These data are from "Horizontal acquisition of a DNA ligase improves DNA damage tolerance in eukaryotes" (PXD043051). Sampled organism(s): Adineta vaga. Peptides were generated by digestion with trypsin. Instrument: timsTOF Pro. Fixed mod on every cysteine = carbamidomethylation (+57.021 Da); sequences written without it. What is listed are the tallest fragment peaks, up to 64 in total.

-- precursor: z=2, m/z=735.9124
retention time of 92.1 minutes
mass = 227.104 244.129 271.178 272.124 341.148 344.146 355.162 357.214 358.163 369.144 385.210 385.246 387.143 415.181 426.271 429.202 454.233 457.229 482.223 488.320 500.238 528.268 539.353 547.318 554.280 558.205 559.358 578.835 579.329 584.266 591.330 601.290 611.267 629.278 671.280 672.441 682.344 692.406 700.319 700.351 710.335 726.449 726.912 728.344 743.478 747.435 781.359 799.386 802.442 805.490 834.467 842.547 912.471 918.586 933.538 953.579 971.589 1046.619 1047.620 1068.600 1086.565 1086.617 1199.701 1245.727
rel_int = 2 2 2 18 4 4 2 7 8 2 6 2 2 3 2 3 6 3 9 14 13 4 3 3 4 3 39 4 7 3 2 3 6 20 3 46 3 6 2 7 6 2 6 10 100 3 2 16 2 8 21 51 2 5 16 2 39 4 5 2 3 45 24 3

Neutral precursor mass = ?
The neutral mass is 1469.810 Da, from (m/z − 1.00728) × 2.

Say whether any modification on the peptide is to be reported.
Yes. Modification entry: deamidation on N1.

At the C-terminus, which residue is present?
It is arginine (R).

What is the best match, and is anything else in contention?
N[+0.9840]GVLDEVAIATVLR [confident, 99%]

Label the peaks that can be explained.
488.32  y4
559.36  y5 +A
672.44  y6 +I
743.48  y7 +A
842.55  y8 +V
971.59  y9 +E
1086.62  y10 +D
1199.70  y11 +L
272.12  b3 +N[+0.9840]GV
385.21  b4 +L
500.24  b5 +D
629.28  b6 +E
728.34  b7 +V
799.39  b8 +A
912.47  b9 +I
271.18  y2-NH3
726.45  y7-NH3
953.58  y9-H2O
1068.60  y10-H2O
482.22  b5-H2O
611.27  b6-H2O
710.34  b7-H2O
244.13  a3
357.21  a4
700.35  a7
726.91  precursor-H2O(2+)
344.15  internal-DEV
358.16  internal-LDE
385.25  internal-IATV
415.18  internal-DEVA
457.23  internal-VLDE

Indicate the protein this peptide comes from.
non-specific serine/threonine protein kinase (XAT740_LOCUS56467, A0A816FC75, Adineta ricciae), residues 120 to 133; the same sequence is also encoded elsewhere (other genes: 15).

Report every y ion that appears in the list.
y4, y5, y6, y7, y8, y9, y10 and y11.

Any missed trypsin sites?
None present.